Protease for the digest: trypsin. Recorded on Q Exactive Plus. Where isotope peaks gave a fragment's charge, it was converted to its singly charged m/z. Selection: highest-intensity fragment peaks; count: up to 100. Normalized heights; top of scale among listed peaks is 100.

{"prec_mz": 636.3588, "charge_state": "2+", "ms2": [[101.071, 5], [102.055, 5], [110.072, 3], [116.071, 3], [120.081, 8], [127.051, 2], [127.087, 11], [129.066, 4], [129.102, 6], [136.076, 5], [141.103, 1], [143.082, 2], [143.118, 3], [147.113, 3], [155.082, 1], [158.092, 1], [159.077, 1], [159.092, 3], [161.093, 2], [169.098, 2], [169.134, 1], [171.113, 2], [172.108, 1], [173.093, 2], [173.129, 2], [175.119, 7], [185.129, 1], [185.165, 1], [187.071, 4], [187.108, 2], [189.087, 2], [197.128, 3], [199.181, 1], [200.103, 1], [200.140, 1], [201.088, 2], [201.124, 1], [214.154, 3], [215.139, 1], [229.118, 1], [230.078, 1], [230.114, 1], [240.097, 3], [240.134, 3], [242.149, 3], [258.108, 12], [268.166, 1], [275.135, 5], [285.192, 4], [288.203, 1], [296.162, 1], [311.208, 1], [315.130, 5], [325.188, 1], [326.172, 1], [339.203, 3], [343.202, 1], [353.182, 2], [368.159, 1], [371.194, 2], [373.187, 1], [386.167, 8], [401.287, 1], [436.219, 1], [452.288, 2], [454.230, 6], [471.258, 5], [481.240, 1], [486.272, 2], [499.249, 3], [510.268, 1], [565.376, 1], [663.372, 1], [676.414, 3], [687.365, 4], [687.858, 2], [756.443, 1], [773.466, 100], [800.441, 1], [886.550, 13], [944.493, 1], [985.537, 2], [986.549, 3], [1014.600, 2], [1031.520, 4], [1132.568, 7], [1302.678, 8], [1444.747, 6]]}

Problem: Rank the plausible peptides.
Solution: AGEQLPGFALLR
Assignment confidence: 0.99
Runners-up: none in contention

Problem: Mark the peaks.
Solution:
  773.466 y7
  886.550 y8
  258.108 b3
  127.087 int(PG-CO)
  120.081 imm. F
  386.167 b4
  175.119 y1
  101.071 a2
  102.055 imm. E
  471.258 a5
  315.130 int(GEQ)
  129.066 b2
  187.071 int(GE)
  499.249 b5
  676.414 y6
  240.097 b3-H2O
  214.154 int(QL-CO)
  339.203 int(QLP)
  242.149 int(QL)
  1014.600 y9
  353.182 int(EQL-H2O)
  486.272 int(PGFAL)
  371.194 int(EQL)
  288.203 y2
  756.443 y7-NH3
  158.092 y1-NH3
  268.166 int(LPG)
  155.082 int(PG)
  185.129 int(AL)
  481.240 b5-H2O
  230.114 a3
  401.287 y3
  373.187 int(PGFA)
  159.077 int(GE-CO)
  368.159 b4-H2O

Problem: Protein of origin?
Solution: Formate dehydrogenase-N subunit alpha (fdnG, A0A4U0KCA3), residues 722 to 733 (not unique: other genes encoding it, 3).

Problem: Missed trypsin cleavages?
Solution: Missed cleavages: none.

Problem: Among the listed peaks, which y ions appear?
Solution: y1, y2, y3, y6, y7, y8 and y9.

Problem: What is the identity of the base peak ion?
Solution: m/z 773.466 is assigned as y7, that is, the last 7 residues (PGFALLR), charge 1+.